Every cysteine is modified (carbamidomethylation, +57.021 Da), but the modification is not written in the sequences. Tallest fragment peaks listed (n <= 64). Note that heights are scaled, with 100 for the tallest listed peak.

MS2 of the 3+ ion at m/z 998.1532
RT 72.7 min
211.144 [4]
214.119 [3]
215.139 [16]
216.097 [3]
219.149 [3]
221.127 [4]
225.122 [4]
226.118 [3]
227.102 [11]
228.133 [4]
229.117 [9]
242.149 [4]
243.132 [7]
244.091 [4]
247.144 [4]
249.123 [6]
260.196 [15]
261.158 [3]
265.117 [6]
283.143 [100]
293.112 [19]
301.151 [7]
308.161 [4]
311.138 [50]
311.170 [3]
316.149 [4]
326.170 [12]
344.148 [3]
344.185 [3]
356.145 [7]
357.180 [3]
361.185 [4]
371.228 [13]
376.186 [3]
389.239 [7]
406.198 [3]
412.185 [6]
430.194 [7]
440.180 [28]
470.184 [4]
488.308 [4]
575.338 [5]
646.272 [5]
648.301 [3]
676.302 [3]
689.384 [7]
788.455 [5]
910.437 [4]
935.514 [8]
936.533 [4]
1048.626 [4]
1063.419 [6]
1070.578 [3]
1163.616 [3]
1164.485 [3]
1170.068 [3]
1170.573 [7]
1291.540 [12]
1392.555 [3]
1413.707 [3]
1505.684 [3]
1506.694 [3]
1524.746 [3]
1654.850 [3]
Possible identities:
1. FYEITPEENSQLQDLDIFVNSVEIK with a sodium ion in place of a proton (+21.982 Da); the site is not settled (90%)
Precursor neutral mass: 2991.438 Da
Identified fragments:
211.144 [4] (unassigned)
214.119 [3] (VN internal)
215.139 [16] (IT internal)
216.097 [3] (SQ internal)
219.149 [3] (FV-CO internal)
221.127 [4] (unassigned)
225.122 [4] (EI-H2O internal)
226.118 [3] (unassigned)
227.102 [11] (PE internal)
228.133 [4] (unassigned)
229.117 [9] (DL internal)
242.149 [4] (QL internal)
243.132 [7] (EI internal)
244.091 [4] (EN internal)
247.144 [4] (FV internal)
249.123 [6] (unassigned)
260.196 [15] (y2)
261.158 [3] (IF internal)
265.117 [6] (YE-CO internal)
283.143 [100] (a2)
293.112 [19] (YE internal)
301.151 [7] (VNS internal)
308.161 [4] (unassigned)
311.138 [50] (b2)
311.170 [3] (unassigned)
316.149 [4] (SVE internal)
326.170 [12] (unassigned)
344.148 [3] (unassigned)
344.185 [3] (unassigned)
356.145 [7] (PEE internal)
357.180 [3] (unassigned)
361.185 [4] (FVN internal)
371.228 [13] (y3-H2O)
376.186 [3] (unassigned)
389.239 [7] (y3)
406.198 [3] (YEI internal)
412.185 [6] (a3)
430.194 [7] (NSVE internal)
440.180 [28] (b3)
470.184 [4] (PEEN internal)
488.308 [4] (y4)
575.338 [5] (y5)
646.272 [5] (unassigned)
648.301 [3] (unassigned)
676.302 [3] (unassigned)
689.384 [7] (y6)
788.455 [5] (y7)
910.437 [4] (unassigned)
935.514 [8] (y8)
936.533 [4] (unassigned)
1048.626 [4] (unassigned)
1063.419 [6] (unassigned)
1070.578 [3] (unassigned)
1163.616 [3] (unassigned)
1164.485 [3] (unassigned)
1170.068 [3] (y20++)
1170.573 [7] (y20++ iso1)
1291.540 [12] (unassigned)
1392.555 [3] (unassigned)
1413.707 [3] (y12)
1505.684 [3] (unassigned)
1506.694 [3] (unassigned)
1524.746 [3] (y13-NH3)
1654.850 [3] (y14)

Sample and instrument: Protease used: trypsin. Fragmented by HCD.